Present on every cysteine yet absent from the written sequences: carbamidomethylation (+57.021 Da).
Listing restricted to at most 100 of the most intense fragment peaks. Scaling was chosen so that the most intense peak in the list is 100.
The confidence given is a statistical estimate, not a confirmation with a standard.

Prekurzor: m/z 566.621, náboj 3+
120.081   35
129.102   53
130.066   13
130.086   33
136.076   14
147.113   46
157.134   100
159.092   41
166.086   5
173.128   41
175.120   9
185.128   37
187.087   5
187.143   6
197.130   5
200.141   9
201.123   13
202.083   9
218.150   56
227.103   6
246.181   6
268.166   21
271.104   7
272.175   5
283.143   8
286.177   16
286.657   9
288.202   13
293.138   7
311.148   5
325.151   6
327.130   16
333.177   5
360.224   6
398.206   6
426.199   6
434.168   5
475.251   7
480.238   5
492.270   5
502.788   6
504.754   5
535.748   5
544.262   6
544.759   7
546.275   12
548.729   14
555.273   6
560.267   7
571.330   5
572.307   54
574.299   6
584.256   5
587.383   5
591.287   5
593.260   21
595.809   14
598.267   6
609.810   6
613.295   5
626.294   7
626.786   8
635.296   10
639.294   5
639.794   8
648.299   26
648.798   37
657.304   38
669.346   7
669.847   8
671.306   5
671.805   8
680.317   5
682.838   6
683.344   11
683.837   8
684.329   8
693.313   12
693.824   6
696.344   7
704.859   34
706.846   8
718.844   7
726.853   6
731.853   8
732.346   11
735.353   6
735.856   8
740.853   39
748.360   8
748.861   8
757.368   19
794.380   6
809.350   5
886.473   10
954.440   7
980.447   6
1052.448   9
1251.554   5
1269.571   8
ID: ALTVPELTQQVFDAK and a potassium ion in place of a proton (+37.956 Da), position not fixed by the fragments 90%
Source protein: Tubulin beta chain (TUBB, P07437) | Protein positions: 283-297
Annotated peaks: 157.134 a2+, 218.150 y2+, 129.102 y1-H2O+, 147.113 y1+, 657.304 y11++, 185.128 b2+, 648.798 y11-NH3++, 120.081 immonium F, 130.086 y1-NH3+, 648.299 y11-H2O++, 268.166 b3-H2O+, 757.368 y13++, 286.177 b3+, 201.123 y2-NH3+, 200.141 y2-H2O+, 748.861 y13-NH3++, 706.846 y12++, 748.360 y13-H2O++, 333.177 y3+

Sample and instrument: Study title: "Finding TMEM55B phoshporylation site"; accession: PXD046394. The material is from Homo sapiens. The sample: strain: U2OS; material: cells; genotype: TMEM55B wild type-GFP expression (adenovirus); extract: GFP pull-down, gel band, chymotrypsin digest. The peptide ions were fragmented by HCD; the mass spectrometer was Orbitrap Fusion Lumos.